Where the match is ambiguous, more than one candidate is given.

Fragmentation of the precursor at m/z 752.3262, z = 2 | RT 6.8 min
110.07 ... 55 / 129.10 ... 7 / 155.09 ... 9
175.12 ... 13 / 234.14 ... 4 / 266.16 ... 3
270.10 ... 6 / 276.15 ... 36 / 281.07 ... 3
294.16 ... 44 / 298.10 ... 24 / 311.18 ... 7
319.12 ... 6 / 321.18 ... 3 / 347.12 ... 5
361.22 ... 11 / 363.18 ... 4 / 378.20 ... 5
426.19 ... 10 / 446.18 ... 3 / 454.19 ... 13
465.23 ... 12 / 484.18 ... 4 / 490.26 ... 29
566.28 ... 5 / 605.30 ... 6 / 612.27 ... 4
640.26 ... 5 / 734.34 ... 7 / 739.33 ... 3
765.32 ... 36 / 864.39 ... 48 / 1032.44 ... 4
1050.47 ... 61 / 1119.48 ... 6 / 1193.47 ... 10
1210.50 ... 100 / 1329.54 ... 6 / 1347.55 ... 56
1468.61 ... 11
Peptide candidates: {"GVHC[Carbamidomethyl]WVC[Carbamidomethyl]DESVR": "99%"}
Mods: carbamidomethylation on C4 and carbamidomethylation on C7; Formula: C62H94N20O20S2; Calculated mass: 1502.6395 Da; Error: -1.1 ppm; Explained intensity: 87%; Cleavages seen: 8 of 11; Stretches of unproven order: G1-V2, C7-D8, S10-V11
Marked peaks: 110.07 imm. H | 129.10 a2 | 175.12 y1 | 266.16 a3 | 270.10 int HC[Carbamidomethyl]-CO | 276.15 b3-H2O | 294.16 b3 | 298.10 int HC[Carbamidomethyl] | 319.12 int C[Carbamidomethyl]W-CO | 347.12 int C[Carbamidomethyl]W | 361.22 y3 | 426.19 a4 | 446.18 int C[Carbamidomethyl]WV | 454.19 b4 | 484.18 int HC[Carbamidomethyl]W | 490.26 y4 | 612.27 a5 | 640.26 b5 | 739.33 b6 | 765.32 y6 | 864.39 y7 | 1050.47 y8 | 1193.47 y9-NH3 | 1210.50 y9 | 1329.54 b11 | 1347.55 y10

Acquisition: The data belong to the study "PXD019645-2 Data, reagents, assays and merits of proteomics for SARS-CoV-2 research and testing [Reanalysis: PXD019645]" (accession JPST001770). The study provides deep-scale proteomes of cell lines used in SARS-CoV-2 research (Calu-3, Caco-2, ACE2-transfected A549 and Vero E6) and follows proteome changes in Vero E6 cells on viral infection. It also builds spectral libraries for DIA and PRM assays of SARS-CoV-2 proteins. The digestion used trypsin. Instrument for these spectra: Orbitrap Fusion Lumos.